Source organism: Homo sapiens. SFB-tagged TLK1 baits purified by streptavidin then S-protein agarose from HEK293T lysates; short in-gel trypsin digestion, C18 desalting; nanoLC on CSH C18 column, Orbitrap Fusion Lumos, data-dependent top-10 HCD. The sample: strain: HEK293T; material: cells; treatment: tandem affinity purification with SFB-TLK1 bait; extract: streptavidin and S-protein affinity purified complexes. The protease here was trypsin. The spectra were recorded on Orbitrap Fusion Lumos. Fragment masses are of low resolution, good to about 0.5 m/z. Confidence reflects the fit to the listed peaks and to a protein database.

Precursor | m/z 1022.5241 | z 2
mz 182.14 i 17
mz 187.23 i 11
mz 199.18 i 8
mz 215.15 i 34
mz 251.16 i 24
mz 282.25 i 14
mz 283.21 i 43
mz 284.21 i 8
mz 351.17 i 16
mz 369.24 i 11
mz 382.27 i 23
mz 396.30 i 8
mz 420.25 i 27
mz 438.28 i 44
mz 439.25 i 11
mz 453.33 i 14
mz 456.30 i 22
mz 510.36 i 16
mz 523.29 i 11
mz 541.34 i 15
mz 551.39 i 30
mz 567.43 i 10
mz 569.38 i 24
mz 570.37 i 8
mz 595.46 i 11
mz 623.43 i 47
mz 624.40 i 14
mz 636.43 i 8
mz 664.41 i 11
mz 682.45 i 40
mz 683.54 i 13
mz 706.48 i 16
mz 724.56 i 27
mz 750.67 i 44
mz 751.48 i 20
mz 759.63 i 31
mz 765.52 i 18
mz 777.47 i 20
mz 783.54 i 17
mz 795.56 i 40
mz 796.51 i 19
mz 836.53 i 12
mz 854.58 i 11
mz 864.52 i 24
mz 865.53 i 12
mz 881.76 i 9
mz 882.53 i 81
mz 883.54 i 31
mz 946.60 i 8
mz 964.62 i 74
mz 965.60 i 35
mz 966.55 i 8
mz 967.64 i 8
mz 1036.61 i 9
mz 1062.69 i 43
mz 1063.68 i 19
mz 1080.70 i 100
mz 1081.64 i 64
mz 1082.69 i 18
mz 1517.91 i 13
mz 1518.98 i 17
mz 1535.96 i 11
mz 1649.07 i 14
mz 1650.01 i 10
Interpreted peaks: y1+ +Y = 182.14; y2+ +T = 283.21; y3+ +I = 396.30; y9+ = 964.62; b2+ +LH = 251.16; b3+ +M = 382.27; b4+ +A = 453.33; b5+ +G = 510.36; b6+ +L = 623.43; b7+ +T = 724.56; b8+ +A = 795.56; b9+ +S = 882.53; b11+ +PT = 1080.70; b16+ = 1535.96; b17+ +I = 1649.07; b18++ +I = 881.76; y9-H2O+ = 946.60; b7-H2O+ = 706.48; b8-H2O+ = 777.47; b9-H2O+ = 864.52; b11-H2O+ = 1062.69; b16-H2O+ = 1517.91; a6+ = 595.46; a9+ = 854.58; b6+ isotope = 624.40; b8+ isotope = 796.51; b9-H2O+ isotope = 865.53; b9+ isotope = 883.54; y9+ isotope = 965.60; b11-H2O+ isotope = 1063.68; b11+ isotope = 1081.64; b17+ isotope = 1650.01
Plausible peptides:
#1 LHMAGLTASPTPPSSSIITY: near certain
Molecular formula: C91H146N22O29S | Theoretical neutral mass: 2043.0347 Da | Error: -0.5 ppm | Explained intensity: 61% | Bonds covered: 13 of 19 | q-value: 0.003 | Taxon: Homo sapiens | Precursor neutral mass: 2043.034 Da | Peptide ends: one end was not made by the enzyme